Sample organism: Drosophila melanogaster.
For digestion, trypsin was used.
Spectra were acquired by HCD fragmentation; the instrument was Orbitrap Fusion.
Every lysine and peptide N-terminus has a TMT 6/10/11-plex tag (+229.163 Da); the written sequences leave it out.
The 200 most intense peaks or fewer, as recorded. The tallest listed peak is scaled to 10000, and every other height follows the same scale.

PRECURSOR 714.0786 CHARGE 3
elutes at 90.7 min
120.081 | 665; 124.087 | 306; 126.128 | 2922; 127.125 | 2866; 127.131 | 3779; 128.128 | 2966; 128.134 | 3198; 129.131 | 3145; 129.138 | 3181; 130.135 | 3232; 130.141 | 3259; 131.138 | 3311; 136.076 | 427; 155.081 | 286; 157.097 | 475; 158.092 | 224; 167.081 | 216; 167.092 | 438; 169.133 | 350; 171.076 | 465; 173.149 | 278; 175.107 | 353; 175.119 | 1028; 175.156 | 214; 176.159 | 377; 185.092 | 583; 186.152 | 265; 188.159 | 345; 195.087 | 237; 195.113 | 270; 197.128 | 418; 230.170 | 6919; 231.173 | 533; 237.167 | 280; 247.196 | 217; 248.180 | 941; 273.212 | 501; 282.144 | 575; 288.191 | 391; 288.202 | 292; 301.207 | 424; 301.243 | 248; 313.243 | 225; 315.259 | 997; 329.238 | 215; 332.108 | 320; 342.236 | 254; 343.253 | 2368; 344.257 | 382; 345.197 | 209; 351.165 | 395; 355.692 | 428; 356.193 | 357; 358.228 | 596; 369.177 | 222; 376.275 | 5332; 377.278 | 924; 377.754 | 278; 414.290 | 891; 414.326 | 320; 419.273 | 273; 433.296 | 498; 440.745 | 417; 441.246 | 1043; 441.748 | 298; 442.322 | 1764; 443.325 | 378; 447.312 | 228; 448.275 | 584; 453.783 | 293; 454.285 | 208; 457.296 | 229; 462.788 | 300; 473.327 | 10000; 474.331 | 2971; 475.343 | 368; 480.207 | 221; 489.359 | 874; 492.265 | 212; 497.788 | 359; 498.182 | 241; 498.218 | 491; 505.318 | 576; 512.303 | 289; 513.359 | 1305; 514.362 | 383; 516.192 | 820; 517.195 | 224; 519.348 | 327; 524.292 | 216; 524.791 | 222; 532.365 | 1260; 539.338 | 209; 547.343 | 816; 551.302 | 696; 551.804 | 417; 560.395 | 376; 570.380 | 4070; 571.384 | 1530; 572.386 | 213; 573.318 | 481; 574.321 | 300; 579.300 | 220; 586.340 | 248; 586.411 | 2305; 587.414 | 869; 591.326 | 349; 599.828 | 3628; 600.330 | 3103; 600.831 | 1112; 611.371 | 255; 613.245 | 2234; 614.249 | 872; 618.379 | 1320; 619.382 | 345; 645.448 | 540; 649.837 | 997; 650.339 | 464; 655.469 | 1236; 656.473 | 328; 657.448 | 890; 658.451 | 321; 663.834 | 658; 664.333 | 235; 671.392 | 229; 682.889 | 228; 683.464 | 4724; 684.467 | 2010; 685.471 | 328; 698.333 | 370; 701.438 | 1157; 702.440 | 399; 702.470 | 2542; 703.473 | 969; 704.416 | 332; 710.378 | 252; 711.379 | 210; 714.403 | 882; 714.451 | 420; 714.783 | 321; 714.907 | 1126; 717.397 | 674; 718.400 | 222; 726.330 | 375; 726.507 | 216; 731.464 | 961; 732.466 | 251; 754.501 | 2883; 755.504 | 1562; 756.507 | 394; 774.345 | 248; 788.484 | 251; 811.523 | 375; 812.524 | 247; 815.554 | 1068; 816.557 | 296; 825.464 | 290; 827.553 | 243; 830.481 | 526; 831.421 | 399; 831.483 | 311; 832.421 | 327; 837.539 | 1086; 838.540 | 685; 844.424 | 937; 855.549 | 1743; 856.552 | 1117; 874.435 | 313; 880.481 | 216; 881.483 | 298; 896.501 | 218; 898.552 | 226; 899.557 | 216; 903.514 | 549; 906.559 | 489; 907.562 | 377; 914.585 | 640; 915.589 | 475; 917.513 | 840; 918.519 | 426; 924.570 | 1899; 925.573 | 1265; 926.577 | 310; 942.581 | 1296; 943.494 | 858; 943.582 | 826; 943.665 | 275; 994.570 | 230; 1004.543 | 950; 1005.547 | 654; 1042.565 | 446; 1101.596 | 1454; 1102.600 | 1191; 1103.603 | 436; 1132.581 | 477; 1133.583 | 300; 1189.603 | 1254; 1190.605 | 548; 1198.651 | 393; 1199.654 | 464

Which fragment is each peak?
376.275 -> y1+, 473.327 -> y2+, 237.167 -> y2++, 586.411 -> y3+, 701.438 -> y4+, 830.481 -> y5+, 917.513 -> y6+, 1004.543 -> y7+, 1101.596 -> y8+, 551.302 -> y8++, 1198.651 -> y9+, 599.828 -> y9++, 343.253 -> b1+, 442.322 -> b2+, 513.359 -> b3+, 570.380 -> b4+, 683.464 -> b5+, 754.501 -> b6+, 855.549 -> b7+, 942.581 -> b8+, 837.539 -> b7-H2O+, 924.570 -> b8-H2O+, 315.259 -> a1+, 414.326 -> a2+, 655.469 -> a5+, 726.507 -> a6+, 827.553 -> a7+, 914.585 -> a8+, 157.097 -> int. SP-CO, 167.081 -> int. SP-H2O, 185.092 -> int. SP, 195.113 -> int. PP, 282.144 -> int. SPP, 332.108 -> int. SED, 369.177 -> int. SPPS, 498.218 -> int. PPSSE, 516.192 -> int. PSSED, 613.245 -> int. PPSSED, 230.170 -> whole tag, 126.128 -> reporter ion, 127.125 -> reporter ion, 127.131 -> reporter ion, 128.128 -> reporter ion, 128.134 -> reporter ion, 129.131 -> reporter ion, 129.138 -> reporter ion, 130.135 -> reporter ion, 130.141 -> reporter ion, 131.138 -> reporter ion, 231.173 -> whole tag isotope, 344.257 -> b1+ isotope, 377.278 -> y1+ isotope, 443.325 -> b2+ isotope, 474.331 -> y2+ isotope, 514.362 -> b3+ isotope, 517.195 -> int. PSSED isotope, 551.804 -> y8++ isotope, 571.384 -> b4+ isotope, 572.386 -> b4+ 2nd isotope, 587.414 -> y3+ isotope, 600.330 -> y9++ isotope, 600.831 -> y9++ 2nd isotope, 614.249 -> int. PPSSED isotope, 656.473 -> a5+ isotope, 684.467 -> b5+ isotope, 685.471 -> b5+ 2nd isotope, 702.440 -> y4+ isotope, 755.504 -> b6+ isotope, 756.507 -> b6+ 2nd isotope, 831.483 -> y5+ isotope, 838.540 -> b7-H2O+ isotope, 856.552 -> b7+ isotope, 915.589 -> a8+ isotope, 918.519 -> y6+ isotope, 925.573 -> b8-H2O+ isotope, 926.577 -> b8-H2O+ 2nd isotope, 943.582 -> b8+ isotope, 1005.547 -> y7+ isotope, 1102.600 -> y8+ isotope, 1103.603 -> y8+ 2nd isotope, 1199.654 -> y9+ isotope

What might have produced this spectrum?
1) LVAGLATSPPSSEDLPK - very strong

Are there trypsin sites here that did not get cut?
No site was missed.

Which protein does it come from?
Putative apoptosis-inducing factor 1, mitochondrial (AIF, Q9VQ79), residues 237 to 253 (not unique: other genes encoding it, 1).

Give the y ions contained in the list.
y1, y2, y3, y4, y5, y6, y7, y8 and y9.